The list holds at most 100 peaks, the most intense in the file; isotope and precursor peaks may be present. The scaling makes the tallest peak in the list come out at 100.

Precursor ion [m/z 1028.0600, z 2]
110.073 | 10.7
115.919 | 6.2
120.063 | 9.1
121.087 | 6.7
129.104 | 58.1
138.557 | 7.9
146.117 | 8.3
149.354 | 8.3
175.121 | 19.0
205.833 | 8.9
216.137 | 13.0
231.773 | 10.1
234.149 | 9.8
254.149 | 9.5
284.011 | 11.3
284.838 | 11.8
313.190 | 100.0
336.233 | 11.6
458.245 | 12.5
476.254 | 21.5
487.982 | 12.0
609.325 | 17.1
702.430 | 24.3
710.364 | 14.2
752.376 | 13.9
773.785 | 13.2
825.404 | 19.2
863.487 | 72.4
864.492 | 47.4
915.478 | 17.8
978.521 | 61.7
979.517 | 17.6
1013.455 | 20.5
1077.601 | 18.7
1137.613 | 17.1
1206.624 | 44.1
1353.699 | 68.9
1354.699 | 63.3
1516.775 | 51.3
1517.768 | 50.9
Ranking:
1) LLPSKYFEVDFPMIVTR (probable)
Calculated mass: 2054.0911 Da
Explained intensity: 67%
Cleavages seen: 7 of 16
Taxon: Homo sapiens
Precursor neutral mass: 2054.105 Da
Residues the ladder does not order: L1-K5, F11-T16
Annotated peaks:
  175.121 y1
  863.487 y7
  1206.624 y10
  1353.699 y11
  1516.775 y12
  702.430 b6
  978.521 b8
  1077.601 b9
  710.364 b12-17^2
  216.137 int(SK)
  313.190 int(PSK)
  476.254 int(PSKY)
  864.492 y7 13C
  979.517 b8 13C
  1354.699 y11 13C
  1517.768 y12 13C

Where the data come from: The sample was sourced from Homo sapiens. The fragments were produced by HCD.